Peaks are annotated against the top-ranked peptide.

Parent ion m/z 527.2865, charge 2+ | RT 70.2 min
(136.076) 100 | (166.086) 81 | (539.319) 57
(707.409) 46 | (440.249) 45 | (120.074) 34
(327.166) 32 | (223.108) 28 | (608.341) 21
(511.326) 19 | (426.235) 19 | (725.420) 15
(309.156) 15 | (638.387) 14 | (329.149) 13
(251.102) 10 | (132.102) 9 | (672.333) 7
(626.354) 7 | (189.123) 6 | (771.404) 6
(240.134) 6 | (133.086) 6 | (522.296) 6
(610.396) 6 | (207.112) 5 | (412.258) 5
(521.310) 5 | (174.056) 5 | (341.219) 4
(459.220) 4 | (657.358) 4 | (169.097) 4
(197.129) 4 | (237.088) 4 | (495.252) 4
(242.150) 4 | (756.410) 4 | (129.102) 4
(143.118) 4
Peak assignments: y1 +F 166.086, y2 +Y 329.149, b2 +VP 197.129, b4 +TQ 426.235, b5 +L 539.319, b6 +V 638.387, b7 +S 725.420, b5-H2O 521.310, b5-NH3 522.296, b7-H2O 707.409, a5 511.326, a6 610.396, int SY-CO 223.108, int QL 242.150, int SY 251.102, int PTQ-H2O 309.156, int PTQ 327.166, int QLV 341.219, int PTQL 440.249, int PTQLVS 626.354, Imm-Y 136.076
Sequence: VPTQLVSYF
Reliability: 99%
Modified residues: none; Molecular formula: C51H76N10O14; Theoretical neutral mass: 1052.5542 Da; Precursor mass error: +4.0 ppm; Backbone bonds with an ion: 6 of 8; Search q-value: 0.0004; Neutral mass: 1052.558 Da

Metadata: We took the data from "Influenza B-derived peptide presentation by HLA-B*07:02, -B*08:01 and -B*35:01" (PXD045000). The sample was taken from Homo sapiens. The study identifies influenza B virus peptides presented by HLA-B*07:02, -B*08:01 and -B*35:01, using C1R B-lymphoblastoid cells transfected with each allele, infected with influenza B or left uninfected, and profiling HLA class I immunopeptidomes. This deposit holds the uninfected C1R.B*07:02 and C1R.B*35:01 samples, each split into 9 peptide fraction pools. Experimental condition: strain: C1R.B*35:01; material: B-lymphoblastoid cells; genotype: transfected with HLA-B*35:01; treatment: uninfected; extract: HLA class I peptides immunopurified with W6/32 antibody; fraction: pool 9. No protease was used to prepare these peptides. Tandem mass spectra were obtained on Q Exactive.